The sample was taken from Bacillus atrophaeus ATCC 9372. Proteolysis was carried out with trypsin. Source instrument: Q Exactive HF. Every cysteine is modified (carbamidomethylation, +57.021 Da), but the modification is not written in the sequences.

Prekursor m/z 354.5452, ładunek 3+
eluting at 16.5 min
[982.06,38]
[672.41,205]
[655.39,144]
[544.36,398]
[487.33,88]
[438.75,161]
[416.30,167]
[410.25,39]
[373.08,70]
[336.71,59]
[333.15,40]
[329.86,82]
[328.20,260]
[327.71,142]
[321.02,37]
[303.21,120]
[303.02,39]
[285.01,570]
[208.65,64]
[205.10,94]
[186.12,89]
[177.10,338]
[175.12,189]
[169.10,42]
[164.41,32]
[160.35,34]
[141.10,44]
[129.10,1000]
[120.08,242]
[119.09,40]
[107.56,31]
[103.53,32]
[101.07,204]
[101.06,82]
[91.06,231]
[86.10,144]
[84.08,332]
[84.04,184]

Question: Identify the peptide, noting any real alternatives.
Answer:
1. GKGFQGAIKR - very strong, 99%

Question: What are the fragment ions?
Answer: 84.04 [Imm-Q-NH3], 84.08 [Imm-K-NH3], 86.10 [Imm-L/I], 101.07 [Imm-Q], 120.08 [Imm-F], 169.10 [b2-NH3], 175.12 [y1], 186.12 [b2], 208.65 [y3^2], 303.21 [y2], 328.20 [y6-NH3^2], 333.15 [internal-GFQ], 336.71 [y6^2], 410.25 [y7^2], 416.30 [y3], 438.75 [y8^2], 487.33 [y4], 544.36 [y5], 655.39 [y6-NH3], 672.41 [y6]

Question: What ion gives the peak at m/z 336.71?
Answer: At m/z 336.71: y6^2, corresponding to the last 6 residues (QGAIKR), charge 2+.

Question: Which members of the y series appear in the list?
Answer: y1, y2, y3, y4, y5, y6, y7 and y8.

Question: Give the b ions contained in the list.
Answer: b2.